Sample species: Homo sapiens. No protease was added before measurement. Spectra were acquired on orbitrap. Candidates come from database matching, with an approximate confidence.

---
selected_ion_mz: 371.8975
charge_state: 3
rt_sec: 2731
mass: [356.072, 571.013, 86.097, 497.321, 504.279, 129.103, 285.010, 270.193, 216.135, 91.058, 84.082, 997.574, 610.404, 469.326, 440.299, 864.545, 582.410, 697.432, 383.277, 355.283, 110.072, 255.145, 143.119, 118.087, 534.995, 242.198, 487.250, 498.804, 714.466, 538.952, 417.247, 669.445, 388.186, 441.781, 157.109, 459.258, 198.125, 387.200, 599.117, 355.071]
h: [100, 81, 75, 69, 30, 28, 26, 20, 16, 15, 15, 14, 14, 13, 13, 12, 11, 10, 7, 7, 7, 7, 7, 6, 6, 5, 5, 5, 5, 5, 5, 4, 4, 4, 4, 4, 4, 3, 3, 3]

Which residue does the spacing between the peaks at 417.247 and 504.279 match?
Gap of 87.032 observed, consistent with residue mass 87.032 for serine (S).

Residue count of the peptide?
11 residues long.

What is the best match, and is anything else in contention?
RLIGGISKGNV (confidence 0.99)

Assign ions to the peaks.
84.082  Imm-K-NH3
86.097  Imm-L/I
118.087  y1
198.125  int(SK-H2O)
216.135  int(SK)
242.198  a2
270.193  b2
355.283  a3
383.277  b3
387.200  int(SKGN)
417.247  y4
440.299  b4
441.781  b9^2
469.326  a5
487.250  y5-NH3
497.321  b5
498.804  b10^2
504.279  y5
582.410  a6
610.404  b6
669.445  a7
697.432  b7
864.545  b9-H2O

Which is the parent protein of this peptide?
Major facilitator superfamily domain-containing protein 10 (MFSD10, Q14728), residues 147 to 157.

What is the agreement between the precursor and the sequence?
m/z calculated: 371.8961. Resulting error: +3.7 ppm.

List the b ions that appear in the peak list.
b2, b3, b4, b5, b6, b7, b9 and b10.